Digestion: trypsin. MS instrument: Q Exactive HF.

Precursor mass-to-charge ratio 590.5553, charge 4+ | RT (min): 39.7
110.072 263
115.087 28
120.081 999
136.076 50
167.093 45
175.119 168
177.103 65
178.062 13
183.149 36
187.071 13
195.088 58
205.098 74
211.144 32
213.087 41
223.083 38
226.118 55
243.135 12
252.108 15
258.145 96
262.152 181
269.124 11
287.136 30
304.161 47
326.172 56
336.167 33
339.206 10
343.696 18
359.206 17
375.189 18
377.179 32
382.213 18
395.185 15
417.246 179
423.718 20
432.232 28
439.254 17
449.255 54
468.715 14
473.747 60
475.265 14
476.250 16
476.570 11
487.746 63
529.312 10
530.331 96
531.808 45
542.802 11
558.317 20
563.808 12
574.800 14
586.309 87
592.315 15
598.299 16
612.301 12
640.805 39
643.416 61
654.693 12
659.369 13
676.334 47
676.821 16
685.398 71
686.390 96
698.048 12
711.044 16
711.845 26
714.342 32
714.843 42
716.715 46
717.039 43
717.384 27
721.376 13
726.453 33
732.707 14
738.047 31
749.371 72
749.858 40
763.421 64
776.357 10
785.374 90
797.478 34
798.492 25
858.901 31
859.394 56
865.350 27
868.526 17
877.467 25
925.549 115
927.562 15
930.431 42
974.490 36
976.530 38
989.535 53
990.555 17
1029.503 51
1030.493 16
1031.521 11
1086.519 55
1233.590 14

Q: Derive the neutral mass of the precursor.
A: (m/z − 1.00728) × 4 = 2358.192 Da.

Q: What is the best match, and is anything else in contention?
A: FGEMERDVLVGHGAAM[+15.9949]LLIER
Posterior probability: 99%

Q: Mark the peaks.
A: 110.072: immonium H | 120.081: immonium F | 167.093: internal-GH-CO | 175.119: y1 | 177.103: a2 | 187.071: internal-GE | 195.088: internal-GH | 205.098: b2 | 243.135: internal-IE | 252.108: internal-GHG | 287.136: y2-NH3 | 304.161: y2 | 417.246: y3 | 476.570: b13 3+ | 530.331: y4 | 531.808: y10-CH4SO 2+ | 563.808: y10 2+ | 592.315: y11 2+ | 643.416: y5 | 676.821: b12-H2O 2+ | 714.342: b13 2+ | 714.843: b13 2+ isotope | 726.453: y6-CH4SO | 738.047: y20 3+ | 749.858: b14 2+ | 785.374: b15 2+ | 858.901: b16 2+ | 865.350: b7 | 868.526: y8-CH4SO | 925.549: y9-CH4SO | 989.535: y9 | 1233.590: b11

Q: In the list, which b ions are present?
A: b2, b7, b11, b13, b14, b15 and b16.

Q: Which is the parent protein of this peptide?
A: DNA-directed RNA polymerase subunit beta (PF1564, Q8U0M3), residues 1026 to 1046.

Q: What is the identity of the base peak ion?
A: m/z 120.081 is immonium F: the immonium ion of phenylalanine.

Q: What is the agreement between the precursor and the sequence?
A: That is an error of +4.1 ppm, since the calculated m/z is 590.5529.